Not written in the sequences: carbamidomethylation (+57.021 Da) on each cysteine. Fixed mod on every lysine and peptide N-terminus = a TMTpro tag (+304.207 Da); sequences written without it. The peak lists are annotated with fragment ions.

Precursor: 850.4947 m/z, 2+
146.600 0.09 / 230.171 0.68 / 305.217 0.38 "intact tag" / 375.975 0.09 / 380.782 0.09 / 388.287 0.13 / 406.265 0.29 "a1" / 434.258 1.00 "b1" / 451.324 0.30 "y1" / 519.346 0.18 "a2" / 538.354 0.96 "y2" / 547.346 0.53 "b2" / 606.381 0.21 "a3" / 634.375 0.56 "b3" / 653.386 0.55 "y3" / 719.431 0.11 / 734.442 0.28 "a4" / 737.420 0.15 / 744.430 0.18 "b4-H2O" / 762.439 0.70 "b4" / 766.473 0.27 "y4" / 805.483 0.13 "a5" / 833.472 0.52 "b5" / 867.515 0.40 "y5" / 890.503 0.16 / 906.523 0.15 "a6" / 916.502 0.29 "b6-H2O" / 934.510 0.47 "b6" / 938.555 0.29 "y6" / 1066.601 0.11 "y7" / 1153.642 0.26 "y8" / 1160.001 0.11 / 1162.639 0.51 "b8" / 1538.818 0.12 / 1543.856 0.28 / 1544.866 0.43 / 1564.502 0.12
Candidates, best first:
1. ELSQATIDSK, probability 0.99
Molecular formula: C61[13C]14H128N14[15N]4O25 | Calculated monoisotopic mass: 1698.9649 Da | Cleavages seen: 9 of 9 | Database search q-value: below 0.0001 | Protein: Phospholipase A-2-activating protein (Plaa, P27612) | Residues: 316-325 | Protein's organism: Mus musculus | Order taken from the database: none

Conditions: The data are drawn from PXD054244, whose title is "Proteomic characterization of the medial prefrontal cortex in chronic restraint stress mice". Sample origin: Mus musculus. Chronic restraint stress was used to model depression in mice, and proteins of the medial prefrontal cortex were compared between stressed and control mice by TMT-labelled quantitative proteomics. Differential proteins were analysed for functional enrichment, pointing to synaptic function, autophagy and Wnt2b/beta-catenin signalling. Experimental condition: material: medial prefrontal cortex. Peptides were generated by digestion with trypsin. What were the spectra measured on? Orbitrap Fusion Lumos.